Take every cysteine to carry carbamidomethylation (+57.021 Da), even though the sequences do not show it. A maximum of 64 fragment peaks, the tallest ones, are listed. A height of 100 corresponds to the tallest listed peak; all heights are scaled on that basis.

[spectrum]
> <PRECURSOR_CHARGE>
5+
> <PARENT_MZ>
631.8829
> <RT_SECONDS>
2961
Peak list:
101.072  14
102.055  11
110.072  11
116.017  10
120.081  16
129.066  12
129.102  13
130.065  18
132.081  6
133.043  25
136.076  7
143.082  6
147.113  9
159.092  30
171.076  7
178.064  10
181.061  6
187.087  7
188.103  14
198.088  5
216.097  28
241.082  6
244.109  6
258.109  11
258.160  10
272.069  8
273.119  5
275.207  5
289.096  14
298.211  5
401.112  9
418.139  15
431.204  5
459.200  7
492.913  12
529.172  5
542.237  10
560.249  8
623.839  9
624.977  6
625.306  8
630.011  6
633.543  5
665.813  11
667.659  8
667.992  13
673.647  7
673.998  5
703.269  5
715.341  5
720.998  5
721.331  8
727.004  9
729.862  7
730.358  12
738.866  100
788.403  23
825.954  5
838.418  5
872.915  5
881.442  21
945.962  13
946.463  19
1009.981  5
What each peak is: 147.113 y(1) +K, 275.207 y(2) +K, 738.866 y(12)^2, 492.913 y(12)^3, 788.403 y(13)^2 +V, 881.442 y(14)^2 +W, 945.962 y(15)^2 +E, 1009.981 y(16)^2 +Q, 727.004 y(17)^3 +C, 216.097 b(2) +NT, 273.119 b(3) +G, 459.200 b(4) +W, 560.249 b(5) +T, 129.102 y(1)-H2O, 729.862 y(12)-H2O^2, 730.358 y(12)-NH3^2, 872.915 y(14)-NH3^2, 198.088 b(2)-H2O, 542.237 b(5)-H2O, 188.103 a(2), 431.204 a(4), 244.109 int(GW), 258.109 int(QE), 289.096 int(CQ), 418.139 int(CQE), 101.072 Imm-Q, 102.055 Imm-E, 110.072 Imm-H, 133.043 Imm-C(cam), 136.076 Imm-Y, 159.092 Imm-W, 946.463 y(15)^2 isotope
Suggested sequence: NTGWTCQECQEWVPDRESYVSHMKK
Match confidence: 99%
Formula: C134H199N39O44S3; Share of listed intensity explained: 66%; Backbone bonds with an ion: 12 of 24

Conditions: Taxon: Homo sapiens. Conditions of this sample: extract: whole proteome; method: triplex SILAC (light/medium/heavy), basic reversed-phase fractionation, Q Exactive; silac mix: light DMSO, medium lenalidomide 1 uM, heavy lenalidomide 10 uM; fraction: 03. Cleaved with trypsin. Fragmentation = HCD.